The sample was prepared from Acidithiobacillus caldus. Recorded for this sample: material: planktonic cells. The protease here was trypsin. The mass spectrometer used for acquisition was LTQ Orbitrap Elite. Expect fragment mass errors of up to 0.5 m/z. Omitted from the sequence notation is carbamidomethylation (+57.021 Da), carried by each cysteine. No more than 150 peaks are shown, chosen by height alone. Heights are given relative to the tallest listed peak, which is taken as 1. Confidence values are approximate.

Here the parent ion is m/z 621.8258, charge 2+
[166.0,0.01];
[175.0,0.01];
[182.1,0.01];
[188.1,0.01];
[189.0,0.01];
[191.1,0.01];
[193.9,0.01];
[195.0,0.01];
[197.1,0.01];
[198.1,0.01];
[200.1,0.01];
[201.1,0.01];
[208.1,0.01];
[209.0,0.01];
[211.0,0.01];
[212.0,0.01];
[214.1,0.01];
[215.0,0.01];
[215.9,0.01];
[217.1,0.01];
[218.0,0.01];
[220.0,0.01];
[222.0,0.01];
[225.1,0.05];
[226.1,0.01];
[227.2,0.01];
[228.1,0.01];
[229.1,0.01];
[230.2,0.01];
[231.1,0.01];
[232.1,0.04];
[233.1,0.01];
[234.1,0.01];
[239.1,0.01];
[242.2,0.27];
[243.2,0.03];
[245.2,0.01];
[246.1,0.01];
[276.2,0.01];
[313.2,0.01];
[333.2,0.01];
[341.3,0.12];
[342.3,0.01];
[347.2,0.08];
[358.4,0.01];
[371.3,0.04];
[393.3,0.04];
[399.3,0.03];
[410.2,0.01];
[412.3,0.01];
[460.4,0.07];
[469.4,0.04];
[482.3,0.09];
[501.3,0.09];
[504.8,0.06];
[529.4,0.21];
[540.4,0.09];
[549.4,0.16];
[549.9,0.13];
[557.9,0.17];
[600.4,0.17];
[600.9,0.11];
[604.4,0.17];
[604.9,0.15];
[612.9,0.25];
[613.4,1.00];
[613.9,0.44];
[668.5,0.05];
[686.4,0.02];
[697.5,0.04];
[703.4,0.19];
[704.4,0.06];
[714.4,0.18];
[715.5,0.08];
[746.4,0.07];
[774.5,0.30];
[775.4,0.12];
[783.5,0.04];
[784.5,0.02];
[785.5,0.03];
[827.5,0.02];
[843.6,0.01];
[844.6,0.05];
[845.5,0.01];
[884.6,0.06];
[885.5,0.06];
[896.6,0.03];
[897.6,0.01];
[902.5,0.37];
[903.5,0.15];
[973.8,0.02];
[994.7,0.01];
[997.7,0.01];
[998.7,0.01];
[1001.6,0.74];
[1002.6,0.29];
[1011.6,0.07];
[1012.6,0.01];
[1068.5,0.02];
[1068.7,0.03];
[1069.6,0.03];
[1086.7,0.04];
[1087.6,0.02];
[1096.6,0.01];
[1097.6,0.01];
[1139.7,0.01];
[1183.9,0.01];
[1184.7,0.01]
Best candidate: IQVQAQDLDGR
Match probability: 0.99
Modifications: none
Molecular formula: C51H87N17O19
Share of listed intensity explained: 49%
Bond coverage: 9 of 10
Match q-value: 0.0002
Neutral mass: 1241.637 Da
Annotation:
ion	m/z
y2	232.1
y3	347.2
y4	460.4
y6	703.4
y7	774.5
y8	902.5
y9	1001.6
y9++	501.3
b2	242.2
b3	341.3
b4	469.4
b5	540.4
b6	668.5
b7	783.5
b8	896.6
b9	1011.6
b10	1068.7
y6-NH3	686.4
y8-H2O	884.6
b2-NH3	225.1
precursor-H2O++	612.9
y6 isotope	704.4
y7 isotope	775.4
b7 isotope	784.5
b8 isotope	897.6
y8 isotope	903.5
y9 isotope	1002.6
b9 isotope	1012.6
b10 isotope	1069.6